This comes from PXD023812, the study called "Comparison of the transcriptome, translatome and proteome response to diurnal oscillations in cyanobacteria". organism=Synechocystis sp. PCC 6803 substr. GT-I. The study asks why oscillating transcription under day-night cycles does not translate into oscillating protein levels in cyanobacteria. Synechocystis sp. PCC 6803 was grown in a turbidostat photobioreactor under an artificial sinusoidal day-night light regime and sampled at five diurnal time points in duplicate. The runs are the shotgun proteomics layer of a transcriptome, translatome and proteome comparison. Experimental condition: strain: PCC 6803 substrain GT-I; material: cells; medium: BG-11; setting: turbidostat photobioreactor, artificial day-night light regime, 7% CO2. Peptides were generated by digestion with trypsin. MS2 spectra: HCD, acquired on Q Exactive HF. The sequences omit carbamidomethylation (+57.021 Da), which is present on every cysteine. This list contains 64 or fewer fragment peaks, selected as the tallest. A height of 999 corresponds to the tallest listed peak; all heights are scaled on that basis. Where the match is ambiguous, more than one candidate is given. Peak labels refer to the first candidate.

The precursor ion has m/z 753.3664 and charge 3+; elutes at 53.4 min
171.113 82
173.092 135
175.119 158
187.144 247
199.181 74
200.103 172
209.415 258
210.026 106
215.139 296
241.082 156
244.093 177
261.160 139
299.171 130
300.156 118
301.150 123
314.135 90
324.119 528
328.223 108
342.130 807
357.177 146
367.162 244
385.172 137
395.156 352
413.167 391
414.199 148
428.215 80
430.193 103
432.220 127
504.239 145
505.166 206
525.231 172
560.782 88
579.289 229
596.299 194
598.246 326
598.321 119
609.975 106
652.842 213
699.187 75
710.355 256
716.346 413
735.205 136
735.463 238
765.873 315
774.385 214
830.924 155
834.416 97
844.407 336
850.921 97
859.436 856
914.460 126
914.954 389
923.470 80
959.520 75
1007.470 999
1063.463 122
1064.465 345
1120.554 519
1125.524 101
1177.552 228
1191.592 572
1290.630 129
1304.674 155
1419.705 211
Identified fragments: 171.113 = int GL, 173.092 = int TA, 175.119 = y1, 200.103 = int AQ, 241.082 = b2, 244.093 = int QD, 299.171 = int QGL, 300.156 = int DLA, 301.150 = int TAQ, 314.135 = a3, 324.119 = b3-H2O, 342.130 = b3, 357.177 = int LQD, 385.172 = a4, 395.156 = b4-H2O, 413.167 = b4, 414.199 = int GLQD, 428.215 = int QDLA, 430.193 = int ETAQ, 432.220 = y3, 504.239 = y7++, 560.782 = y8++, 579.289 = y4, 596.299 = y9++, 598.246 = b6, 652.842 = y10++, 710.355 = y11++, 716.346 = y5, 765.873 = y12-NH3++, 774.385 = y12++, 830.924 = y13++, 844.407 = y6, 850.921 = y14-NH3++, 859.436 = y14++, 914.460 = y15-H2O++, 914.954 = y15-NH3++, 923.470 = y15++, 1007.470 = y7, 1120.554 = y8, 1191.592 = y9, 1304.674 = y10, 1419.705 = y11
Top candidate: (-17.03)-QETAQGLQDLAIYQHFQER - very strong, 99%
Modified residues: cyclisation to pyroglutamate on the N-terminus | Monoisotopic mass: 2257.0764 Da | Precursor mass error: +0.4 ppm | Bonds covered: 16 of 18 | Protein match: Slr1610 protein (slr1610, P72888) | Protein positions: 299-317 | Taxon: Synechocystis sp. | Order not fixed by the main ion series: Q1-E2, Q17-E18